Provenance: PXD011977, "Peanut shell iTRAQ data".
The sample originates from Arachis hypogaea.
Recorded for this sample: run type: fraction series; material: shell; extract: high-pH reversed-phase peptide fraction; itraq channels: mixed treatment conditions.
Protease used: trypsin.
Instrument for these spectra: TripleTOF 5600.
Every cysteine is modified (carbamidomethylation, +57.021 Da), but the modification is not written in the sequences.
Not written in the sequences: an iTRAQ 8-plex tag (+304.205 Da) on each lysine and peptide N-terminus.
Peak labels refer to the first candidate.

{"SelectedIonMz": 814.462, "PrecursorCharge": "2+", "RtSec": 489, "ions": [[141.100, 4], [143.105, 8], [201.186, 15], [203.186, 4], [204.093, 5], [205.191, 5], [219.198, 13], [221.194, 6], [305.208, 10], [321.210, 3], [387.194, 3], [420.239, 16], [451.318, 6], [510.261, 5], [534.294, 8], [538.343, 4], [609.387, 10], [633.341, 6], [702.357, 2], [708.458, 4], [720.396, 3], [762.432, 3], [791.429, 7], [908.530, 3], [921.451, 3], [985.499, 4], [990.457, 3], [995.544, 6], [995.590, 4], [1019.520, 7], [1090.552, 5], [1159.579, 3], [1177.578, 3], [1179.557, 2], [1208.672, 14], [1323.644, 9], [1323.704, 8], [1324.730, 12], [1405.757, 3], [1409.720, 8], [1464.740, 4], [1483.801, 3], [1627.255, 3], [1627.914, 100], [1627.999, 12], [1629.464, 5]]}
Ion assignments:
451.318 y1
538.343 y2
609.387 y3
708.458 y4
908.530 y6
995.544 y7
1208.672 y9
420.239 b1
633.341 b3
720.396 b4
791.429 b5
1019.520 b7
1090.552 b8
1177.578 b9
702.357 b4-H2O
1159.579 b9-H2O
Putative IDs: {"N[Deamidated]NVSAEVASK": 0.99}
Modifications: deamidation on N1 | Elemental formula: C55[13C]14H118N18[15N]2O24 | Monoisotopic mass: 1626.9038 Da | Matched intensity: 27% | Cleavages seen: 8 of 9 | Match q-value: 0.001 | Observed mass: 1626.909 Da